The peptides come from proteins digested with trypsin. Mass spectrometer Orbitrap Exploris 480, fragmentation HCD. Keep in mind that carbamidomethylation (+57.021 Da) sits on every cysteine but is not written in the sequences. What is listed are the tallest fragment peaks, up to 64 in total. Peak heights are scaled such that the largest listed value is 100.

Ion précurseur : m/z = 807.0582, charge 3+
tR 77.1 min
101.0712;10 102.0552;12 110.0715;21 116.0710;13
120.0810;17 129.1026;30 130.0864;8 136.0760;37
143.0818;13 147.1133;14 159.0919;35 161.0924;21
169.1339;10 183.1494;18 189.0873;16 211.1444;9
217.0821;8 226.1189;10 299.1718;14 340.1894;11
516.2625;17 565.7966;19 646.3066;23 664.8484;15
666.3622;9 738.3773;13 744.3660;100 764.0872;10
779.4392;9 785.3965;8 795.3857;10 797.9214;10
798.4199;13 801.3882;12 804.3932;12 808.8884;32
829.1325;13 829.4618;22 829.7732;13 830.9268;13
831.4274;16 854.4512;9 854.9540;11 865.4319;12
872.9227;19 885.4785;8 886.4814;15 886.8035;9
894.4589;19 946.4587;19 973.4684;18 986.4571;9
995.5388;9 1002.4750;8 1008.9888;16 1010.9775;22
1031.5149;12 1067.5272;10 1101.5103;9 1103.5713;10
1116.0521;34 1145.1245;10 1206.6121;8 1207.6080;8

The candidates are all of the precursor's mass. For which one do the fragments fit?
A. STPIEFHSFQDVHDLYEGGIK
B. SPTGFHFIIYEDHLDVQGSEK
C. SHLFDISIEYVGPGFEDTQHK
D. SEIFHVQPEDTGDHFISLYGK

Answer: A (STPIEFHSFQDVHDLYEGGIK). Matching b and y ions: 13 for A, 2 for B, 1 for C and 3 for D.

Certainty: very strong, 99%
Matched peaks: y19 3+ (744.3660), Imm-Y (136.0760), y19 2+ (1116.0521), y1-H2O (129.1026), y17 2+ (1010.9775), a2 (161.0924), Imm-H (110.0715), y10 2+ (565.7966), y8 (894.4589), y15 2+ (872.9227), y16 2+ (946.4587), Imm-F (120.0810), y9 2+ (516.2625), b2 (189.0873), y1 (147.1133), y14 2+ (804.3932), y9 (1031.5149), precursor-NH3 3+ (801.3882), Imm-E (102.0552), int(PIE) (340.1894), Imm-Q (101.0712), y14-H2O 2+ (795.3857), y18 2+ (1067.5272), y7 (779.4392), y17-NH3 2+ (1002.4750), y1-NH3 (130.0864)